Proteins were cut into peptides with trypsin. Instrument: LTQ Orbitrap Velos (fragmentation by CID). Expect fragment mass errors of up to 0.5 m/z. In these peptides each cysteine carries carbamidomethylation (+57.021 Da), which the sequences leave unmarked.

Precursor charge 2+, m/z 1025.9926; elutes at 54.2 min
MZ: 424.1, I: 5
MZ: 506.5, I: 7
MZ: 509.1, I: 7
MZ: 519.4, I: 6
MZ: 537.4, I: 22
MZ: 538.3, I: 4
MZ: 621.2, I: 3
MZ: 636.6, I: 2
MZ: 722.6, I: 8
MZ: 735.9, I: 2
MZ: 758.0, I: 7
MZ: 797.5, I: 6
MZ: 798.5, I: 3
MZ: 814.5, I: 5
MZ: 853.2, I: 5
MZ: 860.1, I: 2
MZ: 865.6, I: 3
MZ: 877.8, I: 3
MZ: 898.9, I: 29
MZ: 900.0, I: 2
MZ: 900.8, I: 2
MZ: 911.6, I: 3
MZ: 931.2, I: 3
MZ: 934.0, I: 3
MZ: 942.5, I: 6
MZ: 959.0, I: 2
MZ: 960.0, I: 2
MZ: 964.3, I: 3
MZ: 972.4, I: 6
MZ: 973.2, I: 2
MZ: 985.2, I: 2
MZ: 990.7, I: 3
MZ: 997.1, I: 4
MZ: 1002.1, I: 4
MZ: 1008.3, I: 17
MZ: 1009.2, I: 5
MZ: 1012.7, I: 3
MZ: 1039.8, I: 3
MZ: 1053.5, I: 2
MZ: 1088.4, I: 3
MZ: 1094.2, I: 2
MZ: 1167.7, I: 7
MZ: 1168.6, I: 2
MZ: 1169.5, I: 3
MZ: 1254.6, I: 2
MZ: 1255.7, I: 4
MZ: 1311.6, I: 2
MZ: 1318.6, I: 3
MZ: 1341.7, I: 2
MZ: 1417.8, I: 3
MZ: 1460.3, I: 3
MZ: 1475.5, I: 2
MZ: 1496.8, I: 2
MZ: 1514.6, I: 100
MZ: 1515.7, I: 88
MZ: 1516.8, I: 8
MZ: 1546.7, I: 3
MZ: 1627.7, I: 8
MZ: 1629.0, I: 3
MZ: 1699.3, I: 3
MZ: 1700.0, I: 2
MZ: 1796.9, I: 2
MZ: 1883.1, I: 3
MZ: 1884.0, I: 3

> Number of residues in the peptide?
Residues: 18.

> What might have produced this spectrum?
APSPAIPYSQWMTDSMIR
Match confidence: almost certain
Alternative assignments: none close

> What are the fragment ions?
m/z 424.1: b5
m/z 506.5: y4
m/z 519.4: b6-H2O
m/z 537.4: b6
m/z 538.3: b6 isotope
m/z 621.2: y5
m/z 722.6: y6
m/z 758.0: y12(2+)
m/z 797.5: b8
m/z 798.5: b8 isotope
m/z 814.5: y13(2+)
m/z 898.9: y15(2+)
m/z 990.7: y17(2+)
m/z 1012.7: b10
m/z 1167.7: y9
m/z 1168.6: y9 isotope
m/z 1254.6: y10
m/z 1311.6: b12-H2O
m/z 1417.8: y11
m/z 1496.8: y12-H2O
m/z 1514.6: y12
m/z 1515.7: y12 isotope
m/z 1627.7: y13
m/z 1883.1: y16
m/z 1884.0: y16 isotope